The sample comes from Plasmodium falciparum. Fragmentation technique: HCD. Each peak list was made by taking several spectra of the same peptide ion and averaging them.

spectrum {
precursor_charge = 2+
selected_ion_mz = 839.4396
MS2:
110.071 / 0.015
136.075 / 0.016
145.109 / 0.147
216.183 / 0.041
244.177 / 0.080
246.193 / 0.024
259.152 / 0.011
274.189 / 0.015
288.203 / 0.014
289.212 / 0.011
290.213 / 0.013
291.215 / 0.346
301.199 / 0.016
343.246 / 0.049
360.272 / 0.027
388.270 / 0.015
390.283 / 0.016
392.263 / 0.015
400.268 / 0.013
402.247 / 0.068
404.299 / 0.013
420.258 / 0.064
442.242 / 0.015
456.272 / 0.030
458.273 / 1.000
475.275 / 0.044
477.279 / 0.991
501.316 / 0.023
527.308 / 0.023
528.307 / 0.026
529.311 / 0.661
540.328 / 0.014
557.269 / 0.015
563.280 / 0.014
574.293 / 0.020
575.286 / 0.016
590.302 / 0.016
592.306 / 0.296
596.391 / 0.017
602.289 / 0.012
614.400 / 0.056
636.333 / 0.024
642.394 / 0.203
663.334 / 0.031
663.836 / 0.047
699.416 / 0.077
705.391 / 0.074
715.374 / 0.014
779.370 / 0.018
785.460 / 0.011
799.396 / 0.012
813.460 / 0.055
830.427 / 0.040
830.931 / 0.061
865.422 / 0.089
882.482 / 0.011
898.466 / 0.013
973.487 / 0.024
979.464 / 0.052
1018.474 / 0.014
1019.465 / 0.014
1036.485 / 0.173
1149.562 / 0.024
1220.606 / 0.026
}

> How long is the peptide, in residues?
It has 13 residues.

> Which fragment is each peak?
- y1 +K[iTRAQ4plex], 291.215
- y2 +E, 420.258
- y3 +G, 477.279
- y4 +D, 592.306
- y5 +I, 705.391
- y6 +C[Carbamidomethyl], 865.422
- y7 +N, 979.464
- y8 +G, 1036.485
- y9 +L, 1149.562
- y9^2, 575.286
- y10 +A, 1220.606
- b1 +[iTRAQ4plex]-V, 244.177
- b2 +V, 343.246
- b3 +D, 458.273
- b4 +A, 529.311
- b5 +L, 642.394
- b6 +G, 699.416
- b7 +N, 813.460
- b8 +C[Carbamidomethyl], 973.487
- y1-NH3, 274.189
- y2-H2O, 402.247
- y4-H2O, 574.293
- y8-H2O, 1018.474
- y8-NH3, 1019.465
- y10-NH3^2, 602.289
- a1, 216.183
- a4, 501.316
- a5, 614.400
- a7, 785.460
- p-H2O^2, 830.427
- p-NH3^2, 830.931
- tag ion, 145.109

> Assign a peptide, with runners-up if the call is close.
[iTRAQ4plex]-VVDALGNC[Carbamidomethyl]IDGEK[iTRAQ4plex]
Confidence: 99%

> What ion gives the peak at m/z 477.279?
m/z 477.279, ion y3, the last 3 residues (GEK), charge 1+.

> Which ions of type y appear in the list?
y1, y2, y3, y4, y5, y6, y7, y8, y9 and y10.

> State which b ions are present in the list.
b1, b2, b3, b4, b5, b6, b7 and b8.